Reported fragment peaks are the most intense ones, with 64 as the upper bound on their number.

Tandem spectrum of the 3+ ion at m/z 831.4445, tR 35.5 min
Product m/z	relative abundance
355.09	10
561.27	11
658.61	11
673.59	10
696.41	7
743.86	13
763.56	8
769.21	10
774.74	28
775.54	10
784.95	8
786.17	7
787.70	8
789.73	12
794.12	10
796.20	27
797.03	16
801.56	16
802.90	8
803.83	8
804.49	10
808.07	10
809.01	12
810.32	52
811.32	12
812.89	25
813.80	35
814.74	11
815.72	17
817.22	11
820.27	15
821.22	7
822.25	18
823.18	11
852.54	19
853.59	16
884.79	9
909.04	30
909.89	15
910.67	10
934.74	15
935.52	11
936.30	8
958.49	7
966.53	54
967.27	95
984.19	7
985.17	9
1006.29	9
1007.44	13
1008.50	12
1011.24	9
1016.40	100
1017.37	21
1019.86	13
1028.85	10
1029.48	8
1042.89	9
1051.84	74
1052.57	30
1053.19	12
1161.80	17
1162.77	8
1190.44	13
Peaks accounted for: 658.61 -> y13++, 796.20 -> y15++ +M(ox)Q, 909.04 -> y17++ +LL, 966.53 -> y18++ +D, 1016.40 -> y19++ +V, 1051.84 -> y20++ +A, 1161.80 -> y22++ +GY, 1190.44 -> y23++ +G, 561.27 -> b6+, 673.59 -> y6+ or b13-H2O++
Hits: {"LGGYAVDLLM(ox)QGETAKGVGIKNNK": "probable"}
Formula: C108H182N30O35S
Calculated mass: 2491.3105 Da
Precursor error: +0.5 ppm
Bonds covered: 8 of 23
Neutral mass: 2491.312 Da
Residues whose order the peaks leave open: G3-Y4, M10-Q11, G12-K24

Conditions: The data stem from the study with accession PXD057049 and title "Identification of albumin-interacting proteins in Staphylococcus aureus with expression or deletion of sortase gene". Organism of origin: Staphylococcus aureus. The sample: genotype: wild type; treatment: albumin bait; extract: albumin pull-down. Proteins were subjected to digestion with trypsin. Data were collected with CID fragmentation on LTQ Orbitrap Elite. Fragment masses are of low resolution, good to about 0.5 m/z.